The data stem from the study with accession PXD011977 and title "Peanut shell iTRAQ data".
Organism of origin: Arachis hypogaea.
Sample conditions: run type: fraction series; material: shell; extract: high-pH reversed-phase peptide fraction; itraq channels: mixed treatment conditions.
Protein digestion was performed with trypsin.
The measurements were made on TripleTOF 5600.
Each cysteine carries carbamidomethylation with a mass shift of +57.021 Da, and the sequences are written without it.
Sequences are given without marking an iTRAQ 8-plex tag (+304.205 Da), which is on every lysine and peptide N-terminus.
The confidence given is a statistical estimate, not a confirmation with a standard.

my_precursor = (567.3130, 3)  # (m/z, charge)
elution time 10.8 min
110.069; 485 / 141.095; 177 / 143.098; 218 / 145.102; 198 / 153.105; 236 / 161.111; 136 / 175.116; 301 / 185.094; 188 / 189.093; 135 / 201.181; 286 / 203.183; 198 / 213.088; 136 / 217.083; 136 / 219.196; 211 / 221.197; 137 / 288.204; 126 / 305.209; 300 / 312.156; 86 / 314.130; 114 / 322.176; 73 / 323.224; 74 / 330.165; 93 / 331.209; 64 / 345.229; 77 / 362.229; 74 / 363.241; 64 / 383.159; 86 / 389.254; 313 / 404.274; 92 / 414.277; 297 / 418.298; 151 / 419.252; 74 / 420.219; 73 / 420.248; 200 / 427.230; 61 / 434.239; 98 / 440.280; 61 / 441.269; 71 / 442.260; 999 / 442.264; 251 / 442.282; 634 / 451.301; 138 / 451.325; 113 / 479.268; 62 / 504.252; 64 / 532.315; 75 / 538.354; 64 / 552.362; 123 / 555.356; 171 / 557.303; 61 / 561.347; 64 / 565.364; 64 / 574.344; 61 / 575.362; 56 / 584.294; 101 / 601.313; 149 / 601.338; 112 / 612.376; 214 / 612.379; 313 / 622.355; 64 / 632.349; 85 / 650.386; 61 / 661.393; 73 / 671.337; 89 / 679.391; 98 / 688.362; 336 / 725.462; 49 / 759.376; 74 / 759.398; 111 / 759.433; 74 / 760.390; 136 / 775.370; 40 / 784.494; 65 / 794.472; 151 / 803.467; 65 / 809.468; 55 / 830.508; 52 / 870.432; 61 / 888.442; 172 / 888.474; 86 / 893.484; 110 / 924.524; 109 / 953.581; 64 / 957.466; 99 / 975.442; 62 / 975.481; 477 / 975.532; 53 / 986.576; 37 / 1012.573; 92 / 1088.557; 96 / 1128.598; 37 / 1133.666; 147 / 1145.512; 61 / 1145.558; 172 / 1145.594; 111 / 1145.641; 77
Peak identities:
y1 175.116
y2 288.204
y3 389.254
y5 601.338
y6 688.362
y7 759.398
y8 888.442
y9 975.481
y10 1088.557
y11 1145.594
b1 442.264
b2 555.356
b3 612.376
b4 725.462
b4 2+ 363.241
b7 1012.573
y5-NH3 584.294
y6-NH3 671.337
y8-H2O 870.432
y9-H2O 957.466
b5-H2O 794.472
a1 414.277
internal LSE-H2O 312.156
internal LSE 330.165
Imm-H 110.069
Possible peptides:
1. HIGLSEASPDTIR 99%
PTMs: only the fixed ones; Precursor mass error: -2.1 ppm; Intensity explained: 33%; Neutral mass: 1698.917 Da; Stretches of unproven order: P9-D10